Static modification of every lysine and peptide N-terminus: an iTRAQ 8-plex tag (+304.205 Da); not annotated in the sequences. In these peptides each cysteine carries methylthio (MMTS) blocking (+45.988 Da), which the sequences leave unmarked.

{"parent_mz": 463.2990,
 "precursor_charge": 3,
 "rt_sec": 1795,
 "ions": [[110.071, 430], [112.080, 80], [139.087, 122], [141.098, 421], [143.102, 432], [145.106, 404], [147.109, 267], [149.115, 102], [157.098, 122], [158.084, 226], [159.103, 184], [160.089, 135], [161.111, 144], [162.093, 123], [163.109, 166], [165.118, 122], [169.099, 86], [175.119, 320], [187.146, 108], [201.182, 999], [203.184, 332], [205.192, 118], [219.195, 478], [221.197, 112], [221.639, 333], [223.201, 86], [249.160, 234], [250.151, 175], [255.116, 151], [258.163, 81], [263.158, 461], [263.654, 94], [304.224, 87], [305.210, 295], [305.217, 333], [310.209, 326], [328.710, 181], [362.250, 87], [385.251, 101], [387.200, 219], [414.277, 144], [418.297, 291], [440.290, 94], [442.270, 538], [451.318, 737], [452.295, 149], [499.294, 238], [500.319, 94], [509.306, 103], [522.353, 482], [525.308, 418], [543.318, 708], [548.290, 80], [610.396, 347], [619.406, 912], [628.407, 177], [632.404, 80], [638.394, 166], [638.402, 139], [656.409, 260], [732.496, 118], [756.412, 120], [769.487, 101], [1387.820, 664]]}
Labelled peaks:
451.318: y1
522.353: y2
619.406: y3
310.209: y3(2+)
732.496: y4
442.270: b1
221.639: b1(2+)
543.318: b2
656.409: b3
328.710: b3(2+)
769.487: b4
385.251: b4(2+)
525.308: b2-H2O
263.158: b2-H2O(2+)
638.394: b3-H2O
414.277: a1
628.407: a3
110.071: Imm-H
305.210: tag ion
Peptide matches:
1) HTIIPAK	99%
PTMs: only the fixed ones
Chemical formula: C50[13C]14H110N16[15N]2O15
Precursor mass error: -4.1 ppm
Backbone bonds with an ion: 6 of 6
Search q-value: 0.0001
Protein match: Myoferlin (MYOF, Q9NZM1)
Precursor neutral mass: 1386.875 Da
Residues the ladder does not order: none

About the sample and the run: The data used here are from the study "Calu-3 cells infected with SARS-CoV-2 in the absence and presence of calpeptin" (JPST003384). Sampled organism(s): Homo sapiens. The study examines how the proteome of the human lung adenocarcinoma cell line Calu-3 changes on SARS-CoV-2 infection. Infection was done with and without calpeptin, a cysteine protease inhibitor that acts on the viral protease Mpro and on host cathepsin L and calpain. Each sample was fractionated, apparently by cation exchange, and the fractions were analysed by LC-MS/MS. Sample conditions: strain: Calu-3; material: cells. enzyme=trypsin. Spectra were acquired on TripleTOF 5600.